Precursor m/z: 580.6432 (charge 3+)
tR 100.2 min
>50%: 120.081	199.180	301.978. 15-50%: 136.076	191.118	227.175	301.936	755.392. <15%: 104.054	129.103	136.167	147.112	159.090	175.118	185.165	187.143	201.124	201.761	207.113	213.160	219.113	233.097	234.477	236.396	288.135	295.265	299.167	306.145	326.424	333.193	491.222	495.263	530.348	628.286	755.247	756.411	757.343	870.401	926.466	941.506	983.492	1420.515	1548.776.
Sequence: LIMTLANLIEHSNDR - strong
Modifications: none
Chemical formula: C74H126N22O24S
Calculated mass: 1738.9036 Da
Bonds covered: 6 of 14
Observed mass: 1738.908 Da
Order not shown by the fragments: M3-N7, I9-E10, S12-D14
Fragment assignments: [(104.054, "immonium M"), (175.118, "y1"), (199.180, "a2"), (227.175, "b2"), (491.222, "y4"), (628.286, "y5"), (870.401, "y7"), (983.492, "y8"), (1548.776, "b14-NH3")]

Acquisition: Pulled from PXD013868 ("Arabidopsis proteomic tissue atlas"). The sample is from Arabidopsis thaliana. Conditions of this sample: strain: Columbia-0; genotype: wild type. Digestion: trypsin. Recorded with HCD fragmentation (instrument: Q Exactive HF).